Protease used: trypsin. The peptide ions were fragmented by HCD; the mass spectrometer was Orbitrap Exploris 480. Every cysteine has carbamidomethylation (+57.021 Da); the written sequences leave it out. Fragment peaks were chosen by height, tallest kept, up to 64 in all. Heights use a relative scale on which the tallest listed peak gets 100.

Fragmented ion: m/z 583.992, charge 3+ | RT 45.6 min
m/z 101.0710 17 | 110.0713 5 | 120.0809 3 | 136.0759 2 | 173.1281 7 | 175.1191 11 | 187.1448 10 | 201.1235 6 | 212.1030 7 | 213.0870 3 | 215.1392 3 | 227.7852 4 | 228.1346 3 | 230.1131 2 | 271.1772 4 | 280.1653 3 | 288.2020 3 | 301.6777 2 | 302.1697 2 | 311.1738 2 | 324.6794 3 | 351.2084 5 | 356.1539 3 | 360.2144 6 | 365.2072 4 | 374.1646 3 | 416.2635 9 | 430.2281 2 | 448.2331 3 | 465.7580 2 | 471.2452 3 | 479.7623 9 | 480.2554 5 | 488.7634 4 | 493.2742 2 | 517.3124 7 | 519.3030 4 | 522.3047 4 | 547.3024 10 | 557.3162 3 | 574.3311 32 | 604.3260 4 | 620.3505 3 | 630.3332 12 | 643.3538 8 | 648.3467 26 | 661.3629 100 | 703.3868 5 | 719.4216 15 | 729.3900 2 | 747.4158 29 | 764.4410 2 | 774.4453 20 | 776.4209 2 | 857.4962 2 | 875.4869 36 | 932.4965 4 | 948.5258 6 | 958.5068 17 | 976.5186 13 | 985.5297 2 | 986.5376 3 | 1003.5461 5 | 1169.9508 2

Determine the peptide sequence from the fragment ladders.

Precursor m/z 583.992, charge 3+, neutral mass 1748.954 Da.

Stepping through the y ions from the C-terminus, beginning from water plus a proton (19.018):
y1 175.1191: +156.1013 = R
y2 288.2020: +113.0829 = L/I
y ion 416.2635: +128.0615 = a gap (could be Q, or A + G, in either order)
y ion 517.3124: +101.0489 = T
y ion 574.3311: +57.0187 = G
y ion 661.3629: +87.0318 = S
y ion 774.4453: +113.0824 = L/I
y ion 1003.5461: +229.1008 = a gap (could be Q + T, in either order)
Gap between the last y ion and the whole peptide (MH+): 746.42 = an unread stretch

The b ladder begins at 1.007 (a proton) and is read from the N-terminus:
b ion 448.2331: +447.2258 = an unread stretch
b ion 547.3024: +99.0693 = V
b ion 648.3467: +101.0443 = T
b ion 747.4158: +99.0691 = V
b ion 875.4869: +128.0711 = Q
b ion 976.5186: +101.0317 = T

These steps get as far as <447.2258>VTVQTLSGT<128.0615>LR, leaving the gaps open. L is written for L/I.

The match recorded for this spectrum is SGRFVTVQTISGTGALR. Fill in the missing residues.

- SGRF: calculated 447.223, observed 447.2258
- GA: calculated 128.059, observed 128.0615
Its calculated mass is 1748.953 Da, and the precursor gives 1748.954.

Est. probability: 0.99
Explained peaks: 661.3629 y7 | 875.4869 b8 | 574.3311 y6 | 747.4158 b7 | 648.3467 b6 | 774.4453 y8 | 101.0710 imm(Q) | 958.5068 b9-H2O | 719.4216 a7 | 976.5186 b9 | 630.3332 b6-H2O | 175.1191 y1 | 187.1448 TI-CO internal | 547.3024 b5 | 416.2635 y4 | 479.7623 b9-H2O 2+ | 643.3538 y7-H2O | 517.3124 y5 | 173.1281 VT-CO internal | 212.1030 QT-H2O internal | 201.1235 VT internal | 948.5258 a9 | 1003.5461 y10 | 480.2554 b9-NH3 2+ | 488.7634 b9 2+ | 519.3030 a5 | 365.2072 b7-H2O 2+ | 271.1772 y2-NH3 | 120.0809 imm(F) | 288.2020 y2 | 324.6794 b6 2+ | 228.1346 VQ internal | 215.1392 TI internal | 986.5376 y10-NH3 | 620.3505 a6 | 448.2331 b4 | 230.1131 QT internal | 302.1697 TIS internal | 985.5297 y10-H2O | 729.3900 b7-H2O | 857.4962 y9-H2O | 493.2742 y10-H2O 2+ | 430.2281 b4-H2O